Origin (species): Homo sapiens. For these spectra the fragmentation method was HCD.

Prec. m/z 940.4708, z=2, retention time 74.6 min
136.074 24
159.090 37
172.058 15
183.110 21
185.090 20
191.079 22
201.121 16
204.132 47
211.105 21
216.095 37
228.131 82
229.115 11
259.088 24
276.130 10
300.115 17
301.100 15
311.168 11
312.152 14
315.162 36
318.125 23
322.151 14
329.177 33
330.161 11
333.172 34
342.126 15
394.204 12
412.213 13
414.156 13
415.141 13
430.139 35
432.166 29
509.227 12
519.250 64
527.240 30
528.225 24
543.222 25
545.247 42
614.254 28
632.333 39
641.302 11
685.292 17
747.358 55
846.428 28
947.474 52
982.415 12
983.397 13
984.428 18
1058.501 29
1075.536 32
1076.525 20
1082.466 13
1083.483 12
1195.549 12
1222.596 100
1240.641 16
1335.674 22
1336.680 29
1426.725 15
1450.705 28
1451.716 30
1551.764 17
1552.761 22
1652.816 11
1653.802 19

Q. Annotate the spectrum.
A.
m/z 204.132: y2 +GK
m/z 333.172: y3 +E
m/z 519.250: y4 +W
m/z 632.333: y5 +L
m/z 747.358: y6 +D
m/z 846.428: y7 +V
m/z 947.474: y8 +T
m/z 1075.536: y9 +Q
m/z 1222.596: y10 +F
m/z 1335.674: y11 +I
m/z 1450.705: y12 +D
m/z 1551.764: y13 +T
m/z 1652.816: y14 +T
m/z 228.131: b2 +IN
m/z 329.177: b3 +T
m/z 545.247: b5 +TD
m/z 315.162: y3-H2O
m/z 1058.501: y9-NH3
m/z 211.105: b2-NH3
m/z 311.168: b3-H2O
m/z 312.152: b3-NH3
m/z 412.213: b4-H2O
m/z 527.240: b5-H2O
m/z 528.225: b5-NH3
m/z 641.302: b6-NH3
m/z 183.110: int. TV-H2O
m/z 201.121: int. TV
m/z 216.095: int. NT
m/z 229.115: int. DI
m/z 276.130: int. FQ
m/z 300.115: int. TTD-H2O
m/z 318.125: int. TTD
m/z 330.161: int. TDI
m/z 432.166: int. NTTD
m/z 159.090: W immonium
m/z 1336.680: y11 isotope
m/z 1451.716: y12 isotope
m/z 1552.761: y13 isotope

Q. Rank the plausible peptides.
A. INTTDIFQTVDLWEGK
How sure: firm, 99%
Runners-up: none close

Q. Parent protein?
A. Transgelin-2 (TAGLN2, P37802), residues 105 to 120.